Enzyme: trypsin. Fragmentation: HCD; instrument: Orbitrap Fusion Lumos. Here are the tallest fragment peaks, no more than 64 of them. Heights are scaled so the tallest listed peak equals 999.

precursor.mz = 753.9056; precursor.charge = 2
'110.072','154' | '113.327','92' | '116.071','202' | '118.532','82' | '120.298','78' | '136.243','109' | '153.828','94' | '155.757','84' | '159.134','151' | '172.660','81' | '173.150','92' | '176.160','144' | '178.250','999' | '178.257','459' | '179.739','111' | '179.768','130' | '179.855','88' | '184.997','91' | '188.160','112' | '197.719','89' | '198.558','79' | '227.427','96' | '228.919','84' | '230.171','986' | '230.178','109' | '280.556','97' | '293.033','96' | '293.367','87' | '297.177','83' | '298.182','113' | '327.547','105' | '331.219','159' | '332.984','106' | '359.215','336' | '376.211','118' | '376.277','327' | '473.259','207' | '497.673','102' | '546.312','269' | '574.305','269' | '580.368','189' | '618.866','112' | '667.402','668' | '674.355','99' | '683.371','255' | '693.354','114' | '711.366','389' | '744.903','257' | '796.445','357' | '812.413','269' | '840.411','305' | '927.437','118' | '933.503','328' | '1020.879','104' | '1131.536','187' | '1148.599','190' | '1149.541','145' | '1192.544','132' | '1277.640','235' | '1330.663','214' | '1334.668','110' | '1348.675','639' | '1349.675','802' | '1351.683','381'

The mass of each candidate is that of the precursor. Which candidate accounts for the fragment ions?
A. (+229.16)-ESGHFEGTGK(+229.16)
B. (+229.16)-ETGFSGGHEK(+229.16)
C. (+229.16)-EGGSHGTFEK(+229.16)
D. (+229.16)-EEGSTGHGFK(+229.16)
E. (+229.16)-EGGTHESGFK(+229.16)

E
The number of matched b and y ions is 4 for A, 4 for B, 5 for C, 6 for D and 13 for E.

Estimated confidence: confident, 99%
Annotation: 376.277 -> y1, 580.368 -> y3, 667.402 -> y4, 796.445 -> y5, 933.503 -> y6, 1148.599 -> y9, 359.215 -> b1, 473.259 -> b3, 574.305 -> b4, 711.366 -> b5, 840.411 -> b6, 927.437 -> b7, 1131.536 -> b9, 693.354 -> b5-H2O, 331.219 -> a1, 546.312 -> a4, 683.371 -> a5, 812.413 -> a6, 744.903 -> precursor-H2O²⁺, 110.072 -> imm H, 230.171 -> intact tag